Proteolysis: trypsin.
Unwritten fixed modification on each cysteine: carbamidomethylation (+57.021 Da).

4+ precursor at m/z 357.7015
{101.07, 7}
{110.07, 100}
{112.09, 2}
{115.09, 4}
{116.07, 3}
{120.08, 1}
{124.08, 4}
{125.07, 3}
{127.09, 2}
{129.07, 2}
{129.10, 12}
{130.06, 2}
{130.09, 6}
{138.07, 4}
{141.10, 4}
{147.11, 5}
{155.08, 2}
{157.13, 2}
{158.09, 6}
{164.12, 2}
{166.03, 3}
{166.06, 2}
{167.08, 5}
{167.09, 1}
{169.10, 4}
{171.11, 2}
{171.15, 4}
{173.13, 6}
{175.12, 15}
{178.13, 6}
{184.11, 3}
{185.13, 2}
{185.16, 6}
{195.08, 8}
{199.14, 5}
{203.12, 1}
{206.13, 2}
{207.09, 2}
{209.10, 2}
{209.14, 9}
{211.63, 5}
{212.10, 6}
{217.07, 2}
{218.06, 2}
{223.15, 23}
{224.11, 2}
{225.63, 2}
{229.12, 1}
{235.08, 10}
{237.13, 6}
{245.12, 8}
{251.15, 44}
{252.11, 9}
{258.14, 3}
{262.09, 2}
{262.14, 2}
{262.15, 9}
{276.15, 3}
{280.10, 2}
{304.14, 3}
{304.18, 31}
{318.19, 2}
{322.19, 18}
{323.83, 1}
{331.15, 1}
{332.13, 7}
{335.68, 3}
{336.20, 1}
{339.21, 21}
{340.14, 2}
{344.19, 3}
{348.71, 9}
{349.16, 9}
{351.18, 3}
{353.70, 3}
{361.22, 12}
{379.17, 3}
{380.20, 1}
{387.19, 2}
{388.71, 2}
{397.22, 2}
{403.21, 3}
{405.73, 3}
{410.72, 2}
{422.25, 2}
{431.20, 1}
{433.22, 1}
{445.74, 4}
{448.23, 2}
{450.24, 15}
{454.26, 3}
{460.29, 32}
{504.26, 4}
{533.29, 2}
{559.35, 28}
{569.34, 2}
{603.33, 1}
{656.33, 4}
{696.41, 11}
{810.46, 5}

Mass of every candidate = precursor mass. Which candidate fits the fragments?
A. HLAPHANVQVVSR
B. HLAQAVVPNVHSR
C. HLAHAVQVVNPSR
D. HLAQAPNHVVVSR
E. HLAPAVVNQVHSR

It's D: HLAQAPNHVVVSR. Matching the b and y ions to the spectrum gives 6 for A, 8 for B, 5 for C, 14 for D and 4 for E.

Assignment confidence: confident, 99%
Matched peaks: 175.12 = y1, 262.15 = y2, 361.22 = y3, 460.29 = y4, 559.35 = y5, 696.41 = y6, 348.71 = y6++, 810.46 = y7, 405.73 = y7++, 454.26 = y8++, 251.15 = b2, 322.19 = b3, 450.24 = b4, 225.63 = b4++, 158.09 = y1-NH3, 245.12 = y2-NH3, 344.19 = y3-NH3, 397.22 = y7-NH3++, 445.74 = y8-NH3++, 304.18 = b3-H2O, 433.22 = b4-NH3, 223.15 = a2, 422.25 = a4, 141.10 = int AP-CO, 157.13 = int LA-CO, 169.10 = int AP, 171.15 = int VV-CO, 184.11 = int PN-CO, 185.13 = int LA, 199.14 = int VV, 209.14 = int HV-CO, 212.10 = int PN, 224.11 = int NH-CO, 237.13 = int HV, 252.11 = int NH, 336.20 = int HVV, 349.16 = int PNH, 351.18 = int NHV, 448.23 = int PNHV, 101.07 = Imm-Q, 110.07 = Imm-H, 112.09 = Imm-R-NH3